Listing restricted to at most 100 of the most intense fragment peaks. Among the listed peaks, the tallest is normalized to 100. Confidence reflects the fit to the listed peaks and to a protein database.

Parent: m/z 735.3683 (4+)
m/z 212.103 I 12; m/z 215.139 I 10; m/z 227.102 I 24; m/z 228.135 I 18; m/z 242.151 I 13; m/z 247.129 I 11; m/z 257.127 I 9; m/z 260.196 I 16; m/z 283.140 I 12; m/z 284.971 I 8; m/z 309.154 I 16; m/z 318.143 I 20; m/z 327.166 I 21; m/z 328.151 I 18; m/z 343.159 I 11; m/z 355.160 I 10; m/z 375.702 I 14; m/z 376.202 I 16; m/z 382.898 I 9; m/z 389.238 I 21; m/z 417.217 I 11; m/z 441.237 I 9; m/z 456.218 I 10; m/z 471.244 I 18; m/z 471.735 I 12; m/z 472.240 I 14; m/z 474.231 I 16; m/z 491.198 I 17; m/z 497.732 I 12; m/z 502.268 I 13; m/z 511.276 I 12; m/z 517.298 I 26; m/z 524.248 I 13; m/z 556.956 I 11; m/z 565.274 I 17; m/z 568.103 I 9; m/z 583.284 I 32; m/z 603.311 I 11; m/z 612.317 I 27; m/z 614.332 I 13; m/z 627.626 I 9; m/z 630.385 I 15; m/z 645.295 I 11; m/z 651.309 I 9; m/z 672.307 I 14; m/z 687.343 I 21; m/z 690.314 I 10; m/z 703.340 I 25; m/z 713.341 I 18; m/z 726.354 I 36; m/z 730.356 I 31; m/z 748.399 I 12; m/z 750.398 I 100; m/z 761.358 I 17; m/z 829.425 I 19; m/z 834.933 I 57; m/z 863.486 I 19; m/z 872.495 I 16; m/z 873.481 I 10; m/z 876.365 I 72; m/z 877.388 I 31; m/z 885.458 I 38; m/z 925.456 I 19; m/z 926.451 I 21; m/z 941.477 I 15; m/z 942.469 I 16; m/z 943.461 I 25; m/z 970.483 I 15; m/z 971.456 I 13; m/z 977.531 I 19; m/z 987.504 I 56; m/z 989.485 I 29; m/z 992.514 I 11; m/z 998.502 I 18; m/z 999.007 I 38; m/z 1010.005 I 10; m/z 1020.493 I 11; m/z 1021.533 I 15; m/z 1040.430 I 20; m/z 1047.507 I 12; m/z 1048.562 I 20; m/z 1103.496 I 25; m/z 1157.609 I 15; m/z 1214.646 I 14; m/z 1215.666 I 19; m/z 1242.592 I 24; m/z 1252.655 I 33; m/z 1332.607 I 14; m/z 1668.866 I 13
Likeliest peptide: QQPTQFVNPETPGYVGFANLPNQVHR
Probability correct: 90%
PTMs: none
Molecular formula: C132H196N38O39
Error: -2.8 ppm
Explained intensity: 40%
Cleavages seen: 12 of 25
Protein match: Septin (Septin2, A0A8C2LWT2)
Position in protein: 4-29
Taxon: Cricetulus griseus
Residues whose order the peaks leave open: P3-Q5, P9-E10, P12-V15, G16-F17, P21-R26
Peak labels: b2 = 257.13; internal QPT-H2O = 309.15; internal PGY = 318.14; internal QPT = 327.17; internal PET = 328.15; y6++ = 375.70; y15+++ = 556.96; b5-H2O = 565.27; b5 = 583.28; internal PTQFVN = 687.34; b6 = 730.36; y6 = 750.40; b7 = 829.43; y15++ = 834.93; y7 = 863.49; y16++ = 885.46; b8-H2O = 925.46; b8-NH3 = 926.45; y17-NH3++ = 941.48; b8 = 943.46; y8 = 977.53; y18-H2O++ = 989.49; y18++ = 998.50; y18++ iso1 = 999.01; y9 = 1048.56; y11 = 1252.66; y15 = 1668.87
Another precursor seems to contribute: APQETYADIGGLDNQIQEIK, charge 3, m/z 735.03; its peaks: y2 = 260.20; y3 = 389.24; y4 = 517.30; y5 = 630.39; b6 = 690.31; b11 = 1103.50; y10 = 1157.61; y11 = 1214.65

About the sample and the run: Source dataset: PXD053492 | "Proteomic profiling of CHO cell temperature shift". Species sampled: Cricetulus griseus. The sample: strain: CHO-K1 (monoclonal antibody producing); material: cells; medium: SFM-II; treatment: 37 °C (no shift). For digestion, trypsin was used. MS/MS on Orbitrap Eclipse, fragmentation by HCD.